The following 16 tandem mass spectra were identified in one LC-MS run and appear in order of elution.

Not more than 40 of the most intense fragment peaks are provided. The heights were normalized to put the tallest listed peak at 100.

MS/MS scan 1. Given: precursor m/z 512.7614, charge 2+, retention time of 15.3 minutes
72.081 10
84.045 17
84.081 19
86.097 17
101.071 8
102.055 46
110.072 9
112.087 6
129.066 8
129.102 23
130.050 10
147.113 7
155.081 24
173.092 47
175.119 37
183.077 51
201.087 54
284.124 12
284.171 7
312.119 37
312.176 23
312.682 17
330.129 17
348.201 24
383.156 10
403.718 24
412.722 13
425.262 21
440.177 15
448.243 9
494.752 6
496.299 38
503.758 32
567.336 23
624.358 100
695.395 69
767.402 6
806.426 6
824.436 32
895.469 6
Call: EAEAGAALHR (99%)
Modified residues: none; Calculated monoisotopic mass: 1023.5098 Da; Source protein: Chromosome partition protein Smc (smc, A0ABX6EF75); Residues: 286-295
Labelled peaks:
72.081 10 unknown
84.045 17 imm E-H2O
84.081 19 unknown
86.097 17 imm L/I
101.071 8 int(AG-CO)
102.055 46 a1
110.072 9 imm H
112.087 6 imm R-NH3
129.066 8 int(AG)
129.102 23 unknown
130.050 10 unknown
147.113 7 unknown
155.081 24 unknown
173.092 47 a2
175.119 37 y1
183.077 51 b2-H2O
201.087 54 b2
284.124 12 unknown
284.171 7 y5 2+
312.119 37 b3-H2O
312.176 23 y2
312.682 17 y6 2+
330.129 17 b3
348.201 24 y7 2+
383.156 10 b4-H2O
403.718 24 y8-H2O 2+
412.722 13 y8 2+
425.262 21 y3
440.177 15 b5-H2O
448.243 9 y9 2+
494.752 6 unknown
496.299 38 y4
503.758 32 p-H2O 2+
567.336 23 y5
624.358 100 y6
695.395 69 y7
767.402 6 unknown
806.426 6 y8-H2O
824.436 32 y8
895.469 6 y9

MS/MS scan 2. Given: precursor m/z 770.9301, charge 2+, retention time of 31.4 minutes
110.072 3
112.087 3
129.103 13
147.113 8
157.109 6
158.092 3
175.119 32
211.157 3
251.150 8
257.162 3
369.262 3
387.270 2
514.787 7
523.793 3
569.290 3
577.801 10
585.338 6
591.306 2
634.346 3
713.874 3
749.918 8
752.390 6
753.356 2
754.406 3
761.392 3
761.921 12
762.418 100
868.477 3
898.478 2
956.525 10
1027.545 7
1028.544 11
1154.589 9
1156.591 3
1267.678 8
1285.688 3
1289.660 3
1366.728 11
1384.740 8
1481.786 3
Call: RVLSEANQQQIVR (99%)
Modified residues: none; Calculated monoisotopic mass: 1539.8481 Da
Labelled peaks:
110.072 3 unknown
112.087 3 imm R-NH3
129.103 13 unknown
147.113 8 unknown
157.109 6 y1-H2O
158.092 3 y1-NH3
175.119 32 y1
211.157 3 unknown
251.150 8 unknown
257.162 3 y2-NH3
369.262 3 b3
387.270 2 y3
514.787 7 unknown
523.793 3 unknown
569.290 3 b10-NH3 2+
577.801 10 b10 2+
585.338 6 b5
591.306 2 unknown
634.346 3 b11 2+
713.874 3 unknown
749.918 8 unknown
752.390 6 unknown
753.356 2 unknown
754.406 3 y6-NH3
761.392 3 unknown
761.921 12 p-H2O 2+
762.418 100 p-NH3 2+
868.477 3 y7-NH3
898.478 2 b8
956.525 10 y8
1027.545 7 unknown
1028.544 11 unknown
1154.589 9 b10
1156.591 3 unknown
1267.678 8 b11
1285.688 3 y11
1289.660 3 unknown
1366.728 11 b12
1384.740 8 y12
1481.786 3 unknown

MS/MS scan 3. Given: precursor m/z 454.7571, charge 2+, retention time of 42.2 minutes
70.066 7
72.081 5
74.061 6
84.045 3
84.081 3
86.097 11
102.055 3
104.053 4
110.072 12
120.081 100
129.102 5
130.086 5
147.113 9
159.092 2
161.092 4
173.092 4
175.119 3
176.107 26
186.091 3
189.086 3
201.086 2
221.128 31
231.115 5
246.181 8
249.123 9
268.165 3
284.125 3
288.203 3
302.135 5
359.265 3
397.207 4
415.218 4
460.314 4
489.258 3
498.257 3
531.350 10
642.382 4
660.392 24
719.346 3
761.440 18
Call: FTEATLVK (99%)
Modified residues: none; Calculated monoisotopic mass: 907.5015 Da
Labelled peaks:
70.066 7 unknown
72.081 5 imm V
74.061 6 imm T
84.045 3 imm E-H2O
84.081 3 imm K-NH3
86.097 11 imm L/I
102.055 3 imm E
104.053 4 unknown
110.072 12 unknown
120.081 100 imm F
129.102 5 y1-H2O
130.086 5 y1-NH3
147.113 9 y1
159.092 2 unknown
161.092 4 unknown
173.092 4 int(AT)
175.119 3 unknown
176.107 26 unknown
186.091 3 unknown
189.086 3 unknown
201.086 2 int(EA)
221.128 31 a2
231.115 5 b2-H2O
246.181 8 y2
249.123 9 b2
268.165 3 unknown
284.125 3 int(TEA-H2O)
288.203 3 unknown
302.135 5 int(TEA)
359.265 3 y3
397.207 4 unknown
415.218 4 int(EATL)
460.314 4 y4
489.258 3 unknown
498.257 3 unknown
531.350 10 y5
642.382 4 y6-H2O
660.392 24 y6
719.346 3 unknown
761.440 18 y7

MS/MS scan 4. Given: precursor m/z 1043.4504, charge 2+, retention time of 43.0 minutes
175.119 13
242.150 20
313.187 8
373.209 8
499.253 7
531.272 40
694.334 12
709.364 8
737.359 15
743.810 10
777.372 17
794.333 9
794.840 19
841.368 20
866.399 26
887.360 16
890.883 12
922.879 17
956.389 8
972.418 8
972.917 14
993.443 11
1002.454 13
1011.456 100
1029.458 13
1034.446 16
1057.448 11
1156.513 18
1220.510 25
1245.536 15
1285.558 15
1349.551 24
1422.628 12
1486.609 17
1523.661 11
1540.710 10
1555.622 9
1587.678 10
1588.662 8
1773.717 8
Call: AAVAGETHEYTDM[Oxidation]YPGMAR (99%)
Modified residues: oxidation on M13; Calculated monoisotopic mass: 2084.8932 Da
Labelled peaks:
175.119 13 y1
242.150 20 b3
313.187 8 b4
373.209 8 unknown
499.253 7 b6
531.272 40 y5
694.334 12 y6
709.364 8 a8
737.359 15 b8
743.810 10 y12 2+
777.372 17 y7-CH4SO
794.333 9 y13 2+
794.840 19 unknown
841.368 20 y7
866.399 26 b9
887.360 16 y15 2+
890.883 12 y16-CH4SO 2+
922.879 17 y16 2+
956.389 8 y8
972.418 8 y17 2+
972.917 14 y17 2+ M+1
993.443 11 y9-CH4SO
1002.454 13 unknown
1011.456 100 b10-H2O
1029.458 13 b10
1034.446 16 p-H2O 2+
1057.448 11 y9
1156.513 18 y10-CH4SO
1220.510 25 y10
1245.536 15 b12
1285.558 15 y11-CH4SO
1349.551 24 y11
1422.628 12 unknown
1486.609 17 y12
1523.661 11 y13-CH4SO
1540.710 10 unknown
1555.622 9 b14
1587.678 10 unknown
1588.662 8 unknown
1773.717 8 y15

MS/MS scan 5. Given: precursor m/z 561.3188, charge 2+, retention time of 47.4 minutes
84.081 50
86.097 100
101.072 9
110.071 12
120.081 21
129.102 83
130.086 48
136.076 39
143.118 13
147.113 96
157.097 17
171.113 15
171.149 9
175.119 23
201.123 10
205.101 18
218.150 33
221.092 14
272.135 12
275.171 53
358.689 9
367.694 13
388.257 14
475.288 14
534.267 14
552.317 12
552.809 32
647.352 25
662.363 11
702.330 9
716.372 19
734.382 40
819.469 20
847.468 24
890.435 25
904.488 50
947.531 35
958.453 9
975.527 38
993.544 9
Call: RDYVLSLGAK (99%)
Modified residues: none; Calculated monoisotopic mass: 1120.6241 Da; Source protein: Crotonyl-CoA carboxylase/reductase (ccrA, A0ABX6EJE4); Residues: 236-245
Labelled peaks:
84.081 50 imm K-NH3
86.097 100 imm L/I
101.072 9 unknown
110.071 12 unknown
120.081 21 unknown
129.102 83 y1-H2O
130.086 48 y1-NH3
136.076 39 imm Y
143.118 13 int(LG-CO)
147.113 96 y1
157.097 17 unknown
171.113 15 int(LG)
171.149 9 unknown
175.119 23 unknown
201.123 10 y2-NH3
205.101 18 unknown
218.150 33 y2
221.092 14 unknown
272.135 12 b2
275.171 53 y3
358.689 9 b6-H2O 2+
367.694 13 b6 2+
388.257 14 y4
475.288 14 y5
534.267 14 b4
552.317 12 p-H2O 2+
552.809 32 p-NH3 2+
647.352 25 b5
662.363 11 unknown
702.330 9 unknown
716.372 19 b6-H2O
734.382 40 b6
819.469 20 a7
847.468 24 b7
890.435 25 unknown
904.488 50 b8
947.531 35 a9
958.453 9 unknown
975.527 38 b9
993.544 9 unknown

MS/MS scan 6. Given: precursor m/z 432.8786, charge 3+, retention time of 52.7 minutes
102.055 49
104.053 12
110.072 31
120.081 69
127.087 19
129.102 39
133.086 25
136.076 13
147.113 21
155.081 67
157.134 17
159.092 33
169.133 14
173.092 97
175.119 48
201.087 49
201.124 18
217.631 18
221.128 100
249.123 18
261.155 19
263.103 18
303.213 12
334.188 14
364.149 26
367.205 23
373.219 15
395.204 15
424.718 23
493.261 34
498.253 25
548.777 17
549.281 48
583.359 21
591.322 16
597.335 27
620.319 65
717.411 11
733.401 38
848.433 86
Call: AETFDLADMKR (99%)
Modified residues: none; Calculated monoisotopic mass: 1295.6180 Da; Source protein: Ribosome-recycling factor (frr, A0A3G8M1L0); Residues: 2-12
Labelled peaks:
102.055 49 imm E
104.053 12 imm M
110.072 31 unknown
120.081 69 imm F
127.087 19 unknown
129.102 39 unknown
133.086 25 unknown
136.076 13 unknown
147.113 21 unknown
155.081 67 unknown
157.134 17 unknown
159.092 33 unknown
169.133 14 unknown
173.092 97 a2
175.119 48 y1
201.087 49 b2
201.124 18 unknown
217.631 18 y3 2+
221.128 100 int(TF-CO)
249.123 18 int(TF)
261.155 19 unknown
263.103 18 int(FD)
303.213 12 y2
334.188 14 unknown
364.149 26 int(TFD)
367.205 23 y6 2+
373.219 15 unknown
395.204 15 unknown
424.718 23 y7 2+
493.261 34 unknown
498.253 25 y8 2+
548.777 17 y9 2+
549.281 48 y4
583.359 21 unknown
591.322 16 unknown
597.335 27 unknown
620.319 65 y5
717.411 11 unknown
733.401 38 y6
848.433 86 y7

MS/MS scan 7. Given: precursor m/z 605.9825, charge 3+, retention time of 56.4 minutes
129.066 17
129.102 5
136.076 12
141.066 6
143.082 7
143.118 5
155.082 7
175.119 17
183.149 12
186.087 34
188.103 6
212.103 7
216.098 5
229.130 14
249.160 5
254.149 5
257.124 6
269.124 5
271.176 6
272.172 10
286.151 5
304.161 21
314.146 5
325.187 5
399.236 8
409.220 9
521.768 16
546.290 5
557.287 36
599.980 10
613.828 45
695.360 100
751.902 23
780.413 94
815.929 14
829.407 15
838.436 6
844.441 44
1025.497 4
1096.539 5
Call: GAGAGLYLAGRPGELEER (99%)
Modified residues: none; Calculated monoisotopic mass: 1814.9275 Da
Labelled peaks:
129.066 17 b2
129.102 5 unknown
136.076 12 imm Y
141.066 6 unknown
143.082 7 unknown
143.118 5 unknown
155.082 7 int(PG)
175.119 17 y1
183.149 12 unknown
186.087 34 b3
188.103 6 unknown
212.103 7 unknown
216.098 5 unknown
229.130 14 a4
249.160 5 unknown
254.149 5 unknown
257.124 6 b4
269.124 5 unknown
271.176 6 unknown
272.172 10 unknown
286.151 5 y2-H2O
304.161 21 y2
314.146 5 b5
325.187 5 unknown
399.236 8 unknown
409.220 9 b6-H2O
521.768 16 y9 2+
546.290 5 y4
557.287 36 y10 2+
599.980 10 p-H2O 3+
613.828 45 y11 2+
695.360 100 y12 2+
751.902 23 y13 2+
780.413 94 y14 2+
815.929 14 y15 2+
829.407 15 y7
838.436 6 unknown
844.441 44 y16 2+
1025.497 4 y9-NH3
1096.539 5 y10-NH3

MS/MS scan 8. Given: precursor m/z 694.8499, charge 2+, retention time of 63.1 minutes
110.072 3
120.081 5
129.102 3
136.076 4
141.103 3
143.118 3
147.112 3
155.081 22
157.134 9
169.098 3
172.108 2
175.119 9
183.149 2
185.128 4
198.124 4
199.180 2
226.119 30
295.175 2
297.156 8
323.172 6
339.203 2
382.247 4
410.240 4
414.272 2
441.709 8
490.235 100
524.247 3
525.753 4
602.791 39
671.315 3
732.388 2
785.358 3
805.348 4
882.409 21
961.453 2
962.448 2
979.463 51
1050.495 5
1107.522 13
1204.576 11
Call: ALPGAPPNFAYDR (99%)
Modified residues: none; Calculated monoisotopic mass: 1387.6884 Da; Source protein: Acetylornithine deacetylase (argE, A0ABX6EDF5); Residues: 262-274
Labelled peaks:
110.072 3 unknown
120.081 5 imm F
129.102 3 unknown
136.076 4 imm Y
141.103 3 int(AP-CO)
143.118 3 unknown
147.112 3 unknown
155.081 22 int(PG)
157.134 9 a2
169.098 3 int(AP)
172.108 2 unknown
175.119 9 y1
183.149 2 unknown
185.128 4 b2
198.124 4 unknown
199.180 2 unknown
226.119 30 int(PGA)
295.175 2 unknown
297.156 8 unknown
323.172 6 int(PGAP)
339.203 2 b4
382.247 4 a5
410.240 4 b5
414.272 2 unknown
441.709 8 y7 2+
490.235 100 y8 2+
524.247 3 y4
525.753 4 y9 2+
602.791 39 y11 2+
671.315 3 y5
732.388 2 unknown
785.358 3 y6
805.348 4 unknown
882.409 21 y7
961.453 2 y8-H2O
962.448 2 unknown
979.463 51 y8
1050.495 5 y9
1107.522 13 y10
1204.576 11 y11

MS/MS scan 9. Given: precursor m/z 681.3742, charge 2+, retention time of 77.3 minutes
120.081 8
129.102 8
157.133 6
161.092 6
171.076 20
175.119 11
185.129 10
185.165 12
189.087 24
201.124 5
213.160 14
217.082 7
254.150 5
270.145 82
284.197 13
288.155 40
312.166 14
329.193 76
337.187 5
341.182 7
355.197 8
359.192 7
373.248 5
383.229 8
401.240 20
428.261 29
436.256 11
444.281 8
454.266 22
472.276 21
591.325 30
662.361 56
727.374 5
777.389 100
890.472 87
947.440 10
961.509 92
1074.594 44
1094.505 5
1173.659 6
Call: STVLAIDAYVPGR (99%)
Modified residues: none; Calculated monoisotopic mass: 1360.7351 Da; Source protein: Histidinol-phosphate aminotransferase (hisC, A0ABX6EKD6); Residues: 8-20
Labelled peaks:
120.081 8 unknown
129.102 8 unknown
157.133 6 int(LA-CO)
161.092 6 a2
171.076 20 b2-H2O
175.119 11 y1
185.129 10 int(LA)
185.165 12 int(VL-CO)
189.087 24 b2
201.124 5 int(TV)
213.160 14 int(VL)
217.082 7 unknown
254.150 5 int(VPG)
270.145 82 b3-H2O
284.197 13 int(VLA)
288.155 40 b3
312.166 14 y3-NH3
329.193 76 y3
337.187 5 unknown
341.182 7 unknown
355.197 8 unknown
359.192 7 unknown
373.248 5 unknown
383.229 8 b4-H2O
401.240 20 b4
428.261 29 y4
436.256 11 unknown
444.281 8 a5
454.266 22 b5-H2O
472.276 21 b5
591.325 30 y5
662.361 56 y6
727.374 5 unknown
777.389 100 y7
890.472 87 y8
947.440 10 unknown
961.509 92 y9
1074.594 44 y10
1094.505 5 unknown
1173.659 6 y11

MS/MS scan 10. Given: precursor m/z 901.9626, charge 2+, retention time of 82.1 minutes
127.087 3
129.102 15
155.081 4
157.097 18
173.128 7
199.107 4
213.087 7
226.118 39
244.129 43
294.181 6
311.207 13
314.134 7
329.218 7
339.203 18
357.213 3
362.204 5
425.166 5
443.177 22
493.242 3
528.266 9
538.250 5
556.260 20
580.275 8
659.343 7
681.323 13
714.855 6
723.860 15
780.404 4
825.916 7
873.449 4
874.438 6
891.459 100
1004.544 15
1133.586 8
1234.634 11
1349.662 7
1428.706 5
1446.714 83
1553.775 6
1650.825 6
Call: GVSLPDTEIPITSMTNK (99%)
Modified residues: none; Calculated monoisotopic mass: 1801.9132 Da; Source protein: Pyruvate kinase (pyk, A0A3G8M4A2); Residues: 158-174
Labelled peaks:
127.087 3 unknown
129.102 15 a2
155.081 4 unknown
157.097 18 b2
173.128 7 unknown
199.107 4 unknown
213.087 7 int(PD)
226.118 39 b3-H2O
244.129 43 b3
294.181 6 unknown
311.207 13 unknown
314.134 7 int(PDT)
329.218 7 a4
339.203 18 b4-H2O
357.213 3 b4
362.204 5 y3
425.166 5 unknown
443.177 22 int(PDTE)
493.242 3 y4
528.266 9 unknown
538.250 5 unknown
556.260 20 int(PDTEI)
580.275 8 y5
659.343 7 unknown
681.323 13 y6
714.855 6 y13-H2O 2+
723.860 15 y13 2+
780.404 4 y14 2+
825.916 7 unknown
873.449 4 y16 2+
874.438 6 y8-NH3
891.459 100 y8
1004.544 15 y9
1133.586 8 y10
1234.634 11 y11
1349.662 7 y12
1428.706 5 y13-H2O
1446.714 83 y13
1553.775 6 unknown
1650.825 6 unknown

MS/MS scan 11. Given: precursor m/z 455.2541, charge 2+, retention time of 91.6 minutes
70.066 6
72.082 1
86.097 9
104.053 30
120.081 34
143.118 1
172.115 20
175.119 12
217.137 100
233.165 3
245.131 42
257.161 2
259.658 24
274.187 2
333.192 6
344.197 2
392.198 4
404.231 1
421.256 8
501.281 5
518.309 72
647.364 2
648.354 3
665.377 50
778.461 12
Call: MLFPFVR (99%)
Modified residues: none; Calculated monoisotopic mass: 908.4942 Da; Source protein: Protein-export protein SecB (secB, A0ABX6EHH8); Residues: 114-120
Labelled peaks:
70.066 6 imm P
72.082 1 imm V
86.097 9 imm L/I
104.053 30 imm M
120.081 34 imm F
143.118 1 unknown
172.115 20 unknown
175.119 12 y1
217.137 100 a2
233.165 3 unknown
245.131 42 b2
257.161 2 y2-NH3
259.658 24 y4 2+
274.187 2 y2
333.192 6 y5 2+
344.197 2 int(PFV)
392.198 4 b3
404.231 1 y3-NH3
421.256 8 y3
501.281 5 y4-NH3
518.309 72 y4
647.364 2 unknown
648.354 3 y5-NH3
665.377 50 y5
778.461 12 y6

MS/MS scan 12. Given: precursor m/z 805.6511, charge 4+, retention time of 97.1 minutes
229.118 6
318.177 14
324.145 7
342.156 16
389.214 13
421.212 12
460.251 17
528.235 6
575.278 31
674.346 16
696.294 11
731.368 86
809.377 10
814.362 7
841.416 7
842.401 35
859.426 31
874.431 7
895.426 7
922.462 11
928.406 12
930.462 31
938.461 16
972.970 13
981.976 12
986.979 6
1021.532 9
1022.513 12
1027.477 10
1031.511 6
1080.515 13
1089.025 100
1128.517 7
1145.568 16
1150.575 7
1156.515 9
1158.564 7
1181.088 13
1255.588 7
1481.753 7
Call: GFHWNTANVEVLLHEQSVDIAQGVDAAGNK (99%)
Modified residues: none; Calculated monoisotopic mass: 3218.5745 Da
Labelled peaks:
229.118 6 int(VE)
318.177 14 y3
324.145 7 b3-H2O
342.156 16 b3
389.214 13 y4
421.212 12 y9-H2O 2+
460.251 17 y5
528.235 6 b4
575.278 31 y6
674.346 16 y7
696.294 11 unknown
731.368 86 y8
809.377 10 unknown
814.362 7 b7
841.416 7 y9-H2O
842.401 35 y9-NH3
859.426 31 y9
874.431 7 b15 2+
895.426 7 unknown
922.462 11 unknown
928.406 12 b8
930.462 31 y10
938.461 16 b16 2+
972.970 13 b17-H2O 2+
981.976 12 b17 2+
986.979 6 unknown
1021.532 9 unknown
1022.513 12 b18-H2O 2+
1027.477 10 b9
1031.511 6 b18 2+
1080.515 13 b19-NH3 2+
1089.025 100 b19 2+
1128.517 7 a10
1145.568 16 b20 2+
1150.575 7 unknown
1156.515 9 b10
1158.564 7 y12
1181.088 13 b21 2+
1255.588 7 b11
1481.753 7 b13

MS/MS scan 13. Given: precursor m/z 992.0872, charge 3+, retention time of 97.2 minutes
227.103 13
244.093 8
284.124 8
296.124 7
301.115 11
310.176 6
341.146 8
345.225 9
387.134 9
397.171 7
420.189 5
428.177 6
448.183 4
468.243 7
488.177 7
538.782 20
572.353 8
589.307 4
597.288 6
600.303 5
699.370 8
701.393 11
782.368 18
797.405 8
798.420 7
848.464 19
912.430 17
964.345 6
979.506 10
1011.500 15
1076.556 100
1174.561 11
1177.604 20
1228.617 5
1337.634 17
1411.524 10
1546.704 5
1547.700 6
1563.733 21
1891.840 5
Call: DQGFSTGC[Carbamidomethyl]MSGPADPEC[Carbamidomethyl]TPMFENLGLR (90%)
Modified residues: carbamidomethylation on C8 and carbamidomethylation on C17; Calculated monoisotopic mass: 2973.2402 Da
Labelled peaks:
227.103 13 int(PE)
244.093 8 b2
284.124 8 int(PAD)
296.124 7 unknown
301.115 11 b3
310.176 6 unknown
341.146 8 int(GPAD)
345.225 9 y3
387.134 9 int(PEC[Carbamidomethyl])
397.171 7 unknown
420.189 5 a4
428.177 6 unknown
448.183 4 b4
468.243 7 unknown
488.177 7 unknown
538.782 20 y9 2+
572.353 8 y5
589.307 4 y10 2+
597.288 6 unknown
600.303 5 unknown
699.370 8 unknown
701.393 11 y6
782.368 18 y13 2+
797.405 8 unknown
798.420 7 unknown
848.464 19 y7
912.430 17 unknown
964.345 6 unknown
979.506 10 y8
1011.500 15 unknown
1076.556 100 y9
1174.561 11 unknown
1177.604 20 y10
1228.617 5 unknown
1337.634 17 y11
1411.524 10 b14
1546.704 5 y13-NH3
1547.700 6 y13-NH3 M+1
1563.733 21 y13
1891.840 5 unknown
Likely also present: GETQALVVATLGTGEDEQYVDSLEGTYK (3+), giving 310.18 (y2); 468.24 (y4); 597.29 (y5); 600.30 (b6); 699.37 (b7); 797.41 (y7); 912.43 (y8); 1011.50 (y9); 1174.56 (y10)

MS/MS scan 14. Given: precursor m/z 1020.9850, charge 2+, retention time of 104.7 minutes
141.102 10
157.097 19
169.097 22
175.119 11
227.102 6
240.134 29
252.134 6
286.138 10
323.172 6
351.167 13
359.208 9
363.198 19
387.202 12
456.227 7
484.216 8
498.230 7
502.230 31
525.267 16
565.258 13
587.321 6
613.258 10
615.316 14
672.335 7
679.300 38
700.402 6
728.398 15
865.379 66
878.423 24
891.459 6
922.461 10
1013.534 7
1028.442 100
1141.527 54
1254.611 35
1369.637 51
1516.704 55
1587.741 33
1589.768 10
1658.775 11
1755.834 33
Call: GVEPAAFDLLYWNSDSTR (99%)
Modified residues: none; Calculated monoisotopic mass: 2039.9589 Da
Labelled peaks:
141.102 10 int(PA-CO)
157.097 19 b2
169.097 22 int(PA)
175.119 11 y1
227.102 6 int(EP)
240.134 29 int(PAA)
252.134 6 unknown
286.138 10 b3
323.172 6 unknown
351.167 13 unknown
359.208 9 unknown
363.198 19 y3
387.202 12 int(PAAF)
456.227 7 unknown
484.216 8 unknown
498.230 7 unknown
502.230 31 int(PAAFD)
525.267 16 b6
565.258 13 y5
587.321 6 unknown
613.258 10 unknown
615.316 14 int(PAAFDL)
672.335 7 b7
679.300 38 y6
700.402 6 unknown
728.398 15 unknown
865.379 66 y7
878.423 24 y15 2+
891.459 6 unknown
922.461 10 unknown
1013.534 7 b10
1028.442 100 y8
1141.527 54 y9
1254.611 35 y10
1369.637 51 y11
1516.704 55 y12
1587.741 33 y13
1589.768 10 unknown
1658.775 11 y14
1755.834 33 y15

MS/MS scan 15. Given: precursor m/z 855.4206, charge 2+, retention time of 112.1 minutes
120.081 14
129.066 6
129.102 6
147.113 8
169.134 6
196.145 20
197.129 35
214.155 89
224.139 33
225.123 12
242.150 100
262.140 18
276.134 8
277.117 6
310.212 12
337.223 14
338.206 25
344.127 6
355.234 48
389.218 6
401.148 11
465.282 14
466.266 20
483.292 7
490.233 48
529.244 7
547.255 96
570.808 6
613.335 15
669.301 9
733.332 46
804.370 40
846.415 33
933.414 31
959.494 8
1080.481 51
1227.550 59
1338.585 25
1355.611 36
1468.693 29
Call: QLIQFFEAWGPMDK (99%)
Modified residues: none; Calculated monoisotopic mass: 1708.8283 Da; Source protein: Co-chaperone YbbN (F7D13_02605, A0ABX6EEW0); Residues: 269-282
Labelled peaks:
120.081 14 imm F
129.066 6 unknown
129.102 6 y1-H2O
147.113 8 y1
169.134 6 unknown
196.145 20 unknown
197.129 35 unknown
214.155 89 a2
224.139 33 b2-H2O
225.123 12 b2-NH3
242.150 100 b2
262.140 18 y2
276.134 8 int(QF)
277.117 6 int(FE)
310.212 12 unknown
337.223 14 b3-H2O
338.206 25 b3-NH3
344.127 6 int(PMD)
355.234 48 b3
389.218 6 int(IQF)
401.148 11 int(GPMD)
465.282 14 b4-H2O
466.266 20 b4-NH3
483.292 7 b4
490.233 48 y4
529.244 7 y5-H2O
547.255 96 y5
570.808 6 unknown
613.335 15 b5-NH3
669.301 9 y11-H2O 2+
733.332 46 y6
804.370 40 y7
846.415 33 p-H2O 2+
933.414 31 y8
959.494 8 b8-H2O
1080.481 51 y9
1227.550 59 y10
1338.585 25 y11-NH3
1355.611 36 y11
1468.693 29 y12

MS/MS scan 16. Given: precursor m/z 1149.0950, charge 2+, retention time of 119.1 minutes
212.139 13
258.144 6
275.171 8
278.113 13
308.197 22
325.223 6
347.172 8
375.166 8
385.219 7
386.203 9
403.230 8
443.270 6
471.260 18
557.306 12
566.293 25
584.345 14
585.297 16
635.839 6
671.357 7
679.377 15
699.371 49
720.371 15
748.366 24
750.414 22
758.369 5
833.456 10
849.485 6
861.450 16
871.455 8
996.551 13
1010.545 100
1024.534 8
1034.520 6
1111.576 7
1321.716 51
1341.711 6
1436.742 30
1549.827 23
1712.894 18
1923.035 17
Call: GGYPPLYIDPIDFVALYQQK (99%)
Modified residues: none; Calculated monoisotopic mass: 2296.1780 Da; Source protein: Protein-export protein SecB (secB, A0ABX6EHH8); Residues: 130-149
Labelled peaks:
212.139 13 unknown
258.144 6 y2-NH3
275.171 8 y2
278.113 13 b3
308.197 22 int(PPL)
325.223 6 unknown
347.172 8 a4
375.166 8 b4
385.219 7 y3-H2O
386.203 9 y3-NH3
403.230 8 y3
443.270 6 unknown
471.260 18 int(YPPL)
557.306 12 unknown
566.293 25 y4
584.345 14 int(PPLYI)
585.297 16 unknown
635.839 6 unknown
671.357 7 unknown
679.377 15 y5
699.371 49 int(PPLYID)
720.371 15 a7
748.366 24 b7
750.414 22 y6
758.369 5 unknown
833.456 10 a8
849.485 6 y7
861.450 16 b8
871.455 8 unknown
996.551 13 y8
1010.545 100 y17 2+
1024.534 8 unknown
1034.520 6 unknown
1111.576 7 y9
1321.716 51 y11
1341.711 6 unknown
1436.742 30 y12
1549.827 23 y13
1712.894 18 y14
1923.035 17 y16

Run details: The sample derives from Methylocystis hydrogenophila. Cell pellets lysed by sonication in 2% sodium deoxycholate with TCEP at 95 °C, alkylated with iodoacetamide, digested with LysC and trypsin, SDC removed with TFA, C18 desalted; label-free LC-MS/MS on Q Exactive. The sample: strain: SC2; material: cells. Digestion: trypsin. The mass spectrometer used for acquisition was Q Exactive.